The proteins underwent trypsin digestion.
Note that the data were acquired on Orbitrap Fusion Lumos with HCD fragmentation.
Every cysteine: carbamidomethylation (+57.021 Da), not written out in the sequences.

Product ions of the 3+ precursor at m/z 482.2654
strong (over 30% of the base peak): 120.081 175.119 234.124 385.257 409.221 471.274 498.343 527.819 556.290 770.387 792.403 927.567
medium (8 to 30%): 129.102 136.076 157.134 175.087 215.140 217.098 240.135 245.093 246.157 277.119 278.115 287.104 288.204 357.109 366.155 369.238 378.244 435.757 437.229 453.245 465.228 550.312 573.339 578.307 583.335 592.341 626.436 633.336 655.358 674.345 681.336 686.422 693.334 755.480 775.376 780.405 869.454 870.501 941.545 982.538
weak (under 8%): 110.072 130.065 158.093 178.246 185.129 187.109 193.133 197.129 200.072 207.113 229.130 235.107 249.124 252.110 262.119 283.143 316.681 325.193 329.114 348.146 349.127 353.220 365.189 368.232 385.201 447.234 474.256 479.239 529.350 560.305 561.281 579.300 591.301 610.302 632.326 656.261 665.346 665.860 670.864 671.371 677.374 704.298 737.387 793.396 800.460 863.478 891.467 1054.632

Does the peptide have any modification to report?
Modifications to report: none.

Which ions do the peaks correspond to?
175.119: y(1), 288.204: y(2), 385.257: y(3), 193.133: y(3)++, 498.343: y(4), 626.436: y(5), 755.480: y(6), 378.244: y(6)++, 870.501: y(7), 435.757: y(7)++, 941.545: y(8), 471.274: y(8)++, 1054.632: y(9), 527.819: y(9)++, 592.341: y(10)++, 262.119: b(2), 579.300: b(10)++, 158.093: y(1)-NH3, 368.232: y(3)-NH3, 369.238: y(6)-H2O++, 583.335: y(10)-H2O++, 245.093: b(2)-NH3, 465.228: b(8)-H2O++, 234.124: a(2), 120.081: F immonium

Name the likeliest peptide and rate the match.
NFELADEKIPLR
Estimated probability: 99%
Further peaks fit a co-eluting peptide: VNNHLVDVFYAR [z=3] - 246.157: y(2), 409.221: y(3), 556.290: y(4), 578.307: b(5), 655.358: y(5), 677.374: b(6), 770.387: y(6), 792.403: b(7), 869.454: y(7), 891.467: b(8), 982.538: y(8)